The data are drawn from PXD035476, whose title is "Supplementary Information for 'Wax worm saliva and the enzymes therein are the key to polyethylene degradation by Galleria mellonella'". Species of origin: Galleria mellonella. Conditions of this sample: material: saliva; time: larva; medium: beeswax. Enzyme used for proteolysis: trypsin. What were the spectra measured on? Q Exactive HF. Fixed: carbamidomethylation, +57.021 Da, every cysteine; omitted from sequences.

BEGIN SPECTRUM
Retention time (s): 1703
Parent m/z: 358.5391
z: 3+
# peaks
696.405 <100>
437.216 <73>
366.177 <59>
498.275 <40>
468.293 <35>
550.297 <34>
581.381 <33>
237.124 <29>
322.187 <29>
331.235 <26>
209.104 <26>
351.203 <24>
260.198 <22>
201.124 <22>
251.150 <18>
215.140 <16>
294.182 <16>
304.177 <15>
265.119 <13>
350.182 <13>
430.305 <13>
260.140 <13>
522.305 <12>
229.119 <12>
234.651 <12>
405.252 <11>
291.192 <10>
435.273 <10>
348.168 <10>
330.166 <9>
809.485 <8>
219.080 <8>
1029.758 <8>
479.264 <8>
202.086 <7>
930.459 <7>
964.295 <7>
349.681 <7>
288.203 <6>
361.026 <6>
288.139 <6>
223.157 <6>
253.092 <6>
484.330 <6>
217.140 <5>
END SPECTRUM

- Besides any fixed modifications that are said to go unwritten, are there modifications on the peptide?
  No, none to report.

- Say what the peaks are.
  260.20 is y2; 331.24 is y3; 468.29 is y4; 234.65 is y4²⁺; 581.38 is y5; 291.19 is y5²⁺; 696.41 is y6; 809.49 is y7; 405.25 is y7²⁺; 265.12 is b2; 237.12 is a2; 322.19 is internal LHA; 330.17 is internal TLD; 366.18 is internal DLH; 435.27 is internal LHAI; 437.22 is internal DLHA; 479.26 is internal LDLH

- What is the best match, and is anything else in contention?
  YTLDLHAIK
Chance of being right: 99%

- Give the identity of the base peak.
  The m/z 696.405 peak is y6, meaning the last 6 residues (DLHAIK), charge 1+.

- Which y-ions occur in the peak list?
  y2, y3, y4, y5, y6 and y7.

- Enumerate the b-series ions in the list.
  b2.

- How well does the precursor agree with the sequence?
  +3.5 ppm, based on a calculated m/z of 358.5378.